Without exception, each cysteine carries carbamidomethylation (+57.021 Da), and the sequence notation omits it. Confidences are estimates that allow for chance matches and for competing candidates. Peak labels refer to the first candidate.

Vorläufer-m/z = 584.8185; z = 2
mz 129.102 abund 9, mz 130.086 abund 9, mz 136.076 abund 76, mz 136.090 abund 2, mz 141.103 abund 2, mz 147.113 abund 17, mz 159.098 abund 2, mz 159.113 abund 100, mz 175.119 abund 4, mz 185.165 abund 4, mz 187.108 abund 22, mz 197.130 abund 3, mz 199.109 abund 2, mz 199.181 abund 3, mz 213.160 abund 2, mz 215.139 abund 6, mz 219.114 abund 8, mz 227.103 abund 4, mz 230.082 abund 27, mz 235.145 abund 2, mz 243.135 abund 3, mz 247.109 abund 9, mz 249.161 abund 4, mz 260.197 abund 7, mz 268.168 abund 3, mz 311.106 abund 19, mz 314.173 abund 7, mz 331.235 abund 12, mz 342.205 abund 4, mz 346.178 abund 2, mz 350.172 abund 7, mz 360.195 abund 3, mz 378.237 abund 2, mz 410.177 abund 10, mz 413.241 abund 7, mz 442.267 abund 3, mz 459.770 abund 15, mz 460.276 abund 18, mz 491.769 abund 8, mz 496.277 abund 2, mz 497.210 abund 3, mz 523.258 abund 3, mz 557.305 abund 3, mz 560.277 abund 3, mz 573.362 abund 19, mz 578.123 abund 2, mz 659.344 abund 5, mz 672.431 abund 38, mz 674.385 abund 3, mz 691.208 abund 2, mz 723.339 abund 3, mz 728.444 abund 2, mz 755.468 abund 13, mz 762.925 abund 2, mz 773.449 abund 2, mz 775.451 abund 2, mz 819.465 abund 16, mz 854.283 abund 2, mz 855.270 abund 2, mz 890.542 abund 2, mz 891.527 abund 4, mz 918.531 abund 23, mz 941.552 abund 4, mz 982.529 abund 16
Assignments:
y1-H2O	129.102
y1-NH3	130.086
Y immonium	136.076
y1	147.113
a2	159.113
internal VI-CO	185.165
b2	187.108
internal VI	213.160
internal IE-CO	215.139
internal IE	243.135
y2	260.197
internal YM[Oxidation]	311.106
internal IEA	314.173
y3	331.235
internal VIE	342.205
b3	350.172
internal M[Oxidation]VI	360.195
internal VYM[Oxidation]	410.177
internal VIEA	413.241
y4-H2O	442.267
y8-CH4SO 2+	459.770
y4	460.276
y8 2+	491.769
b4	497.210
internal YM[Oxidation]VI	523.258
y5	573.362
y6	672.431
y7-CH4SO	755.468
y7	819.465
y8-CH4SO	918.531
y8	982.529
Proposed sequence: SVYM[Oxidation]VIEALK (secure)
Modifications: oxidation on M4
Formula: C53H89N11O16S
Calculated mass: 1167.6209 Da
Source protein: Glutathione S-transferase 11 (100141444, B0LKP4)
Protein positions: 16-25
Measured neutral mass: 1167.622 Da
Order taken from the database: S1-V2

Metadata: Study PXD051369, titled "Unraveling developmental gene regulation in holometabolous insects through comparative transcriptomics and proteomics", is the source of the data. This one is from Bombyx mori. Cryo-milled whole animals lysed in LDS/DTT, short NuPAGE gel run, in-gel trypsin digestion, C18 StageTips; 50 cm C18 nanoLC, Orbitrap Exploris 480, positive mode, top-20 DDA; MaxQuant LFQ. Conditions of this sample: material: whole animal; time: pupa, day 3 post-pupation; stage: pupa. The digesting enzyme was trypsin. Instrument: Orbitrap Exploris 480 (fragmentation by HCD).